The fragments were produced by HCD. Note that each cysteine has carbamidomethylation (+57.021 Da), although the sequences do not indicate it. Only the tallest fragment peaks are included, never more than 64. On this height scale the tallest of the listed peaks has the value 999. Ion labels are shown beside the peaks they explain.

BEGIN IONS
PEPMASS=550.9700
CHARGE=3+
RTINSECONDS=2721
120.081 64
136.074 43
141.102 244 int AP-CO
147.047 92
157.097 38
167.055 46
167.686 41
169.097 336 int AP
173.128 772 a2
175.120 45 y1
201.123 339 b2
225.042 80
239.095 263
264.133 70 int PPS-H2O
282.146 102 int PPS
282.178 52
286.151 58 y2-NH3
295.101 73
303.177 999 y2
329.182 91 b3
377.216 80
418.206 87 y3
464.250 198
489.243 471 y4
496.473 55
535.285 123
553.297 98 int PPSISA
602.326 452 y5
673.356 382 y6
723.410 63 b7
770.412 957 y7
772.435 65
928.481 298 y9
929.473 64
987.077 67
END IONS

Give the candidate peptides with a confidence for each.
#1 SIQPPSISAPAIADQR, fairly high, 90%

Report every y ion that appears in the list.
y1, y2, y3, y4, y5, y6, y7 and y9.

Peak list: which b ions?
b2, b3 and b7.

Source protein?
Zinc finger MYM-type protein 5 (ZMYM5, Q9UJ78), residues 65 to 80.

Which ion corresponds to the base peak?
m/z 303.177 corresponds to y2, i.e. the last 2 residues (QR), charge 1+.